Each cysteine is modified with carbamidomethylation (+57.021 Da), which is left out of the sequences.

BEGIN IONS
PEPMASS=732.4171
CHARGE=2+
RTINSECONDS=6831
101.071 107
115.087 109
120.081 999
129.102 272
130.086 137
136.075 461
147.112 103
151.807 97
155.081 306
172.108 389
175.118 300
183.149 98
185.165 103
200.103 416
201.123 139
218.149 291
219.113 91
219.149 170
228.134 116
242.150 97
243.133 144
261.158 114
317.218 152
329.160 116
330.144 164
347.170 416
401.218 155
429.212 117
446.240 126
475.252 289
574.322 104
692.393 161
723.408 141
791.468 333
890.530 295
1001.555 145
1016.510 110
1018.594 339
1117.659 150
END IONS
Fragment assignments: a1 at 101.071; imm. F at 120.081; y1-H2O at 129.102; y1-NH3 at 130.086; y1 at 147.112; a2 at 172.108; b2 at 200.103; y2-NH3 at 201.123; y2 at 218.149; internal AF at 219.113; internal VQ at 228.134; internal FI at 261.158; y3 at 317.218; b3-H2O at 329.160; b3-NH3 at 330.144; b3 at 347.170; b4-NH3 at 429.212; b4 at 446.240; internal VDFI at 475.252; y6 at 692.393; p-H2O++ at 723.408; y7 at 791.468; y8 at 890.530; y9-NH3 at 1001.555; b9-H2O at 1016.510; y9 at 1018.594; y10 at 1117.659
Candidates:
#1 QAFVQVVDFIVAK [0.99]
Elemental formula: C70H110N16O18 | Calculated mass: 1462.8184 Da | Matched intensity: 74% | Cleavages seen: 9 of 12 | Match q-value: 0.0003 | Neutral mass: 1462.820 Da

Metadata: enzyme=trypsin. Run on Q Exactive HF.